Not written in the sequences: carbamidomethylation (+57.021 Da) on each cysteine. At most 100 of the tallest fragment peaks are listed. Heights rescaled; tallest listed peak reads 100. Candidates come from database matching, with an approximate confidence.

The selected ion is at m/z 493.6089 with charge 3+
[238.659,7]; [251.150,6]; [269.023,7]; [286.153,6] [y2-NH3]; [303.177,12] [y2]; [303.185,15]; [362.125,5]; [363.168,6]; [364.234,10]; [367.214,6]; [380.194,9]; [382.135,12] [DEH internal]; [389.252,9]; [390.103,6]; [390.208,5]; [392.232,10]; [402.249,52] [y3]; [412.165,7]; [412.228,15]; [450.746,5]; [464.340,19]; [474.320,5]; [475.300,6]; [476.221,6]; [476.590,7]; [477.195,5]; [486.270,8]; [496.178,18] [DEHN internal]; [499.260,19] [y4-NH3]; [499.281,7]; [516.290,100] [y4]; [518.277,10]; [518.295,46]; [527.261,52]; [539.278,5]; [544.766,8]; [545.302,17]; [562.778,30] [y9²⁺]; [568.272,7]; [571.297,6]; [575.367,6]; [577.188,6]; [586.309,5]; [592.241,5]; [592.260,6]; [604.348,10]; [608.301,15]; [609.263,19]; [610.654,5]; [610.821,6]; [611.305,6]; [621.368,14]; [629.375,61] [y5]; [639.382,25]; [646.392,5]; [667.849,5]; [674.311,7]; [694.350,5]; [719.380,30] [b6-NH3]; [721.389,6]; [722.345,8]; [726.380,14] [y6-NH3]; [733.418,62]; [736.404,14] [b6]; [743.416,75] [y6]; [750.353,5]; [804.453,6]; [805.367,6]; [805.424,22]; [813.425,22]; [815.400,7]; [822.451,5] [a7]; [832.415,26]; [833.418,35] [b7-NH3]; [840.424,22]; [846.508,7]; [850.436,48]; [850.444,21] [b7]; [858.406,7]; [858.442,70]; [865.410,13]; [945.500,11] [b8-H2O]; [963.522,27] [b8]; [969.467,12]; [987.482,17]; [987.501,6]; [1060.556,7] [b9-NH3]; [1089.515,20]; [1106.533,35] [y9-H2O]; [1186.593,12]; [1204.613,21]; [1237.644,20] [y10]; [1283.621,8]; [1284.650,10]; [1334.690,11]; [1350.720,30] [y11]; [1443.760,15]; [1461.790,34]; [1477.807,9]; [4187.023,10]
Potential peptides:
#1 KILDEHNLNVQR: 65%
#2 KILDENHLNVQR: 10%
#3 something else: 25%
Precursor neutral mass: 1477.805 Da

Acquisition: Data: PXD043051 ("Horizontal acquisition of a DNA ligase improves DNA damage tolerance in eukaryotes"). Sample from Adineta vaga. Proteins were cut into peptides with trypsin. What were the spectra measured on? timsTOF Pro.